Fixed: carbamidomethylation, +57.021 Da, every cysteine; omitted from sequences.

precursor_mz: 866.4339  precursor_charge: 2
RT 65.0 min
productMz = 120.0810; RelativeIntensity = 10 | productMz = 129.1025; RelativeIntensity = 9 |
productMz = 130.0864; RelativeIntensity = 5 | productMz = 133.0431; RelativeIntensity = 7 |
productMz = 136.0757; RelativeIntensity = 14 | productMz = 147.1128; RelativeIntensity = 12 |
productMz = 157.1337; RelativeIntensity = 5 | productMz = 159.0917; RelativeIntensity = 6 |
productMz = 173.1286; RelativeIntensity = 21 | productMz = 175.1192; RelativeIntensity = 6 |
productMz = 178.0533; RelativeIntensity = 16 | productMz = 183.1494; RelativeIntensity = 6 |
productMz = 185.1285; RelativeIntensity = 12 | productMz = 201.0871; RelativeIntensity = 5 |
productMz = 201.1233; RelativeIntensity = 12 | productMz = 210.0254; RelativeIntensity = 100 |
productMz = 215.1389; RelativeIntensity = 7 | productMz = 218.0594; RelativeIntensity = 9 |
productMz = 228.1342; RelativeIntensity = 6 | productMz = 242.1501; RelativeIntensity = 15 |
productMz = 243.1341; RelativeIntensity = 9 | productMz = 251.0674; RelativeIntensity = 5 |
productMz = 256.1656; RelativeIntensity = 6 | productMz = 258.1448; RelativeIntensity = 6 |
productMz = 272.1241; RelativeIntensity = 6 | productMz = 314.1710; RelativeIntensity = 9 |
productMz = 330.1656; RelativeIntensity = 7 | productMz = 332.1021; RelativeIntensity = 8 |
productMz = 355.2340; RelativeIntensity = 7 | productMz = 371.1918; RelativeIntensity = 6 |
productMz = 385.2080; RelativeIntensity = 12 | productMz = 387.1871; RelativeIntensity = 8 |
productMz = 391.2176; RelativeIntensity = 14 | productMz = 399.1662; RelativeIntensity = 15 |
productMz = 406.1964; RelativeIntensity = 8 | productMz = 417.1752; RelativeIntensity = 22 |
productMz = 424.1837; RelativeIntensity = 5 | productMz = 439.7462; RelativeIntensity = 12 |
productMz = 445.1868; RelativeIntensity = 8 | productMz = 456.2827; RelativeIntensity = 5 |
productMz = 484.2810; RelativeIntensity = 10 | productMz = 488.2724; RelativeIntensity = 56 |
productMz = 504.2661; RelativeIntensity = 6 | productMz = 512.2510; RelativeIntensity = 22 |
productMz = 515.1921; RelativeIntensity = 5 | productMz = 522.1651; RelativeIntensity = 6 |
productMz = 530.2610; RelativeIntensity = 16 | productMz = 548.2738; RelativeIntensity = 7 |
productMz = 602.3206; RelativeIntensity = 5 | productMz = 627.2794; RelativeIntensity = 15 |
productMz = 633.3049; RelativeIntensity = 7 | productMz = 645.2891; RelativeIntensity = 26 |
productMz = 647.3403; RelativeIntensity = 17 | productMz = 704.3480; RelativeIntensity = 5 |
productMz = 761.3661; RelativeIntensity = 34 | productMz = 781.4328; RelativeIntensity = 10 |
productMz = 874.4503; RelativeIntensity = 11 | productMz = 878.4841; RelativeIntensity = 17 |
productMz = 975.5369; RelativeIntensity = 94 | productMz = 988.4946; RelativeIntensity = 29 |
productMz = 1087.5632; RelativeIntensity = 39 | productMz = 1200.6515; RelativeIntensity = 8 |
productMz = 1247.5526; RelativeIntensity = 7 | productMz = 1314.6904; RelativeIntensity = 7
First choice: SIGCNIVNIGAEDLEK
Match confidence: firm, 99%
Could also be: none close
Chemical formula: C72H122N20O27S
Calculated mass: 1730.8509 Da
Precursor error: +1.4 ppm
Bond coverage: 12 of 15
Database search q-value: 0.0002
Taxon: Porites lobata
Neutral mass: 1730.853 Da
Order taken from the database: S1-I2, D13-E15
Fragment matches: y1-H2O at 129.1025, y1-NH3 at 130.0864, Imm-C(cam) at 133.0431, y1 at 147.1128, a2 at 173.1286, b2 at 201.1233, internal IGA at 242.1501, b3 at 258.1448, internal GCN at 332.1021, internal IGAE at 371.1918, internal IGCN at 445.1868, y4 at 504.2661, b5-NH3 at 515.1921, y5 at 633.3049, y6 at 704.3480, y7 at 761.3661, y8 at 874.4503, y9 at 988.4946, y10 at 1087.5632, y11 at 1200.6515, y12 at 1314.6904

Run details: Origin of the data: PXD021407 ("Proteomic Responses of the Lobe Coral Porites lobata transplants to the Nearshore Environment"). The sample was obtained from Porites lobata. Conditions of this sample: material: coral fragment; extract: host S9 post-mitochondrial protein fraction, tryptic digest. Proteins were subjected to digestion with trypsin. Note that the data were acquired on Q Exactive with HCD fragmentation.